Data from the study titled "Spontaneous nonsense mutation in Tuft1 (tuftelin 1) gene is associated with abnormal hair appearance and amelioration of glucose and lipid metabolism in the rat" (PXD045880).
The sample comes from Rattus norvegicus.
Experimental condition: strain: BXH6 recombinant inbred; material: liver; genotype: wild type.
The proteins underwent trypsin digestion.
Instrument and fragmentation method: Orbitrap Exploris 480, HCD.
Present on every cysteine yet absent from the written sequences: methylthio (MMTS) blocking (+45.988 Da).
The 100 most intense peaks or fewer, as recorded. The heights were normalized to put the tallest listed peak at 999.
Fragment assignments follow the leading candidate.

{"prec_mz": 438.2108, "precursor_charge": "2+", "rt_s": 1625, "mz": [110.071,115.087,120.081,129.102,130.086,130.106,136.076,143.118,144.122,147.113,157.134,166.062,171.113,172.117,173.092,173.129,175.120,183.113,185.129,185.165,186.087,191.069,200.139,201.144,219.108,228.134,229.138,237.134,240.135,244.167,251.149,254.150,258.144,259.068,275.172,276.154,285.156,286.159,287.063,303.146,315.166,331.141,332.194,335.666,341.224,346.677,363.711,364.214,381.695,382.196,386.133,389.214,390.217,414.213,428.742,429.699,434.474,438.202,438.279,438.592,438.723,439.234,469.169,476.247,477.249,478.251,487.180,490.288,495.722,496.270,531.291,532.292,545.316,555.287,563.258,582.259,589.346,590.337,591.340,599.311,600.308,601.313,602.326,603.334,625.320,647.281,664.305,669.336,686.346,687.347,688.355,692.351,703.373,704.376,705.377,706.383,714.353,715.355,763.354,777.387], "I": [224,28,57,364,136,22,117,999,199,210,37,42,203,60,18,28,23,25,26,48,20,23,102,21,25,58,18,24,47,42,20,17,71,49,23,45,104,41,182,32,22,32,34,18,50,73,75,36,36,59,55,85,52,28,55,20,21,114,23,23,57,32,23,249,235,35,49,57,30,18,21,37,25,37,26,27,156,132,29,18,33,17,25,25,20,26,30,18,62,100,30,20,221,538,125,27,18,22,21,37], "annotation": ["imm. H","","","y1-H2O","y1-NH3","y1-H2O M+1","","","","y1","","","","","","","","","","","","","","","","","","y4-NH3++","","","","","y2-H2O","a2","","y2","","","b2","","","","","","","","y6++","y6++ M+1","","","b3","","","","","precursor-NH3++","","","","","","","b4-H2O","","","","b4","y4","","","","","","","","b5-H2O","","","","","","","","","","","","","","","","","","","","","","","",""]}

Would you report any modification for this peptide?
No, there is none to report.

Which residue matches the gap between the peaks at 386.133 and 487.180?
Subtraction gives 101.047, which matches the residue mass of threonine (T) (101.048).

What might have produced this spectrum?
{"CHVTIEK": "98%"}

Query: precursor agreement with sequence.
The deviation from the calculated m/z of 438.2093 is +3.4 ppm.

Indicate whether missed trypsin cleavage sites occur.
The peptide contains none.

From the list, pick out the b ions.
b2, b3 and b4.